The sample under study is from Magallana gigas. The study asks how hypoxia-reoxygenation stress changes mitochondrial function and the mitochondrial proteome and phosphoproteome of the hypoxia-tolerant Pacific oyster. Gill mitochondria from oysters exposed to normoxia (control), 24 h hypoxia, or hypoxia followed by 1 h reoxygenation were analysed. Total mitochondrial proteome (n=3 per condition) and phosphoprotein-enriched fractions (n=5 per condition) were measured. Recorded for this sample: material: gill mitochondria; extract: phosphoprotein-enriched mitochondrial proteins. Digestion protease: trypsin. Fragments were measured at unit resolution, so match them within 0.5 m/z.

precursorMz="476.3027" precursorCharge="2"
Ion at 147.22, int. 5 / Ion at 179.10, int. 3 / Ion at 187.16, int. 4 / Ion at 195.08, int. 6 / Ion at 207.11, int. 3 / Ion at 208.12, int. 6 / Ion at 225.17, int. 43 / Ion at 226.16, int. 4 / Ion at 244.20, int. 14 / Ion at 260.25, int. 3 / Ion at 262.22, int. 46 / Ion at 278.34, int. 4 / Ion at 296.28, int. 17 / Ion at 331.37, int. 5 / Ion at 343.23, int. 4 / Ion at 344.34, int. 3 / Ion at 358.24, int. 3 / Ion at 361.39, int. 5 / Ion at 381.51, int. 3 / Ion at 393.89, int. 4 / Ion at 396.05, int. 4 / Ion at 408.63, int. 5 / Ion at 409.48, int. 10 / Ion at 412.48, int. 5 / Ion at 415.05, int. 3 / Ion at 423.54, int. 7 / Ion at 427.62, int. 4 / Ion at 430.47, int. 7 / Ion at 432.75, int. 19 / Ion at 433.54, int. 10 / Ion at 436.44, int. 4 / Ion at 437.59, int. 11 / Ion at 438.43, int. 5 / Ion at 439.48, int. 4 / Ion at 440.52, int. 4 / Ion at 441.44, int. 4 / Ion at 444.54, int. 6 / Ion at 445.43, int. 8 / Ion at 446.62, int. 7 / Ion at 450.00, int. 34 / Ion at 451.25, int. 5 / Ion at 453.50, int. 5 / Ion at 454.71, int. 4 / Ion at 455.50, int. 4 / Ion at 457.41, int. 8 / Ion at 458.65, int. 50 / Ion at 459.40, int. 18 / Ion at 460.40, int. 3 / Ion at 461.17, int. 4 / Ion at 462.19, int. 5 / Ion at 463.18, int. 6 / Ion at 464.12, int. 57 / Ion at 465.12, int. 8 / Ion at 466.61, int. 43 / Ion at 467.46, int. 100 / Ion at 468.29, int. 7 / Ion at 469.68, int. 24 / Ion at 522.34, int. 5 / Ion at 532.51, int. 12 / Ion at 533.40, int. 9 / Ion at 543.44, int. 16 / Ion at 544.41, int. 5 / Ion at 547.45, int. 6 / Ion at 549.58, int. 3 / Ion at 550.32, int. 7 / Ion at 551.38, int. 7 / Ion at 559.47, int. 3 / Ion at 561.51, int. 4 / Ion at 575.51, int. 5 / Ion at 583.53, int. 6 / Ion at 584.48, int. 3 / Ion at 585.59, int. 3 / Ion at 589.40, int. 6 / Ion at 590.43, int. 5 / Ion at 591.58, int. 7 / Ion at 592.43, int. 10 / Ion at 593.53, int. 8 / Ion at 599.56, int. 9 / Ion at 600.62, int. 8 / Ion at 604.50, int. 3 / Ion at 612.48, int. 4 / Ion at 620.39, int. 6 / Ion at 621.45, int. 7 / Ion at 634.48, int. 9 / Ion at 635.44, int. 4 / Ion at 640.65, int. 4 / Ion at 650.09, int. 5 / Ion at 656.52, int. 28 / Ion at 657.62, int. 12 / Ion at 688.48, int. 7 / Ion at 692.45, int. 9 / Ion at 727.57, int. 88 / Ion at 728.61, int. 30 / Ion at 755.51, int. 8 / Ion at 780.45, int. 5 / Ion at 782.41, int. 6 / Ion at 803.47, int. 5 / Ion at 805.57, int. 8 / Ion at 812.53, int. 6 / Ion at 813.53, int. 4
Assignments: y1 +K 147.22, y2 +L 260.25, y3 +A 331.37, y5 +LV 543.44, y6 +I 656.52, y7 +A 727.57, y8 2+ +H 432.75, b2 +SH 225.17, b3 +A 296.28, b5 +IL 522.34, b6 +V 621.45, b7 +A 692.45, b8 +L 805.57, b2-H2O 207.11, precursor-H2O 2+ 467.46, y5 M+1 544.41, y6 M+1 657.62, y7 M+1 728.61
Proposed sequence: SHAILVALK
Certainty: 99%
Competing matches: none
Modified residues: none
Elemental formula: C44H78N12O11
Calculated mass: 950.5913 Da
Error: -0.5 ppm
Bond coverage: 8 of 8
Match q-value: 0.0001
Neutral mass: 950.591 Da
Residues whose order the peaks leave open: none